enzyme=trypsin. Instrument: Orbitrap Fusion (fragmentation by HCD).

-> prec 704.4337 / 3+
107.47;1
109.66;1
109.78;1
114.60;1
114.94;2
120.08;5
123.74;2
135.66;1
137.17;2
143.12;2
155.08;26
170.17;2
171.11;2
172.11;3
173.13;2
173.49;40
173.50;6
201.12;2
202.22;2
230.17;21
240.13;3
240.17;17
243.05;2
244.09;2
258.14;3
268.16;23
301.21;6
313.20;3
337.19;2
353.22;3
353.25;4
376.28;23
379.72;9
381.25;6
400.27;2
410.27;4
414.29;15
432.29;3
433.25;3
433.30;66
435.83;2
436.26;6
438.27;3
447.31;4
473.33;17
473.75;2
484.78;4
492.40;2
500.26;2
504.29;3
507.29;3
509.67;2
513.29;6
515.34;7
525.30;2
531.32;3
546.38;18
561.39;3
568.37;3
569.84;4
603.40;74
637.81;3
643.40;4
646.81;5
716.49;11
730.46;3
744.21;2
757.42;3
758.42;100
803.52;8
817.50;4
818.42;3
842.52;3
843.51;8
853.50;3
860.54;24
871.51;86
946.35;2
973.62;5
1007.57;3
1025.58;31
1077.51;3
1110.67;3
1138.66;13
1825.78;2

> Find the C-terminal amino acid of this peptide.
K, that is, lysine.

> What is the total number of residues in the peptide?
17 amino acid residues.

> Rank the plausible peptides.
[+229.1629]-AITQDLPGLLGSLGLGK[+229.1629] 0.99

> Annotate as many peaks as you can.
- y1, 376.28
- y2, 433.30
- y3, 546.38
- y4, 603.40
- y5, 716.49
- y6, 803.52
- y7, 860.54
- y8, 973.62
- b1, 301.21
- b2, 414.29
- b3, 515.34
- b4, 643.40
- b5, 758.42
- b6, 871.51
- b8, 1025.58
- b9, 1138.66
- y7-H2O, 842.52
- y7-NH3, 843.51
- b6-H2O, 853.50
- b8-H2O, 1007.57
- a9, 1110.67
- int. GL-CO, 143.12
- int. PG, 155.08
- int. GL, 171.11
- int. SL-CO, 173.13
- int. SL, 201.12
- int. LGS-H2O, 240.13
- int. QD, 244.09
- int. LGS, 258.14
- int. LPG, 268.16
- int. LPGL, 381.25
- int. PGLLG, 438.27
- int. PGLLGS, 525.30
- whole tag, 230.17

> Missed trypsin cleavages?
None were missed.

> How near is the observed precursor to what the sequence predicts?
The calculated m/z comes out at 704.4329, for an error of +1.2 ppm.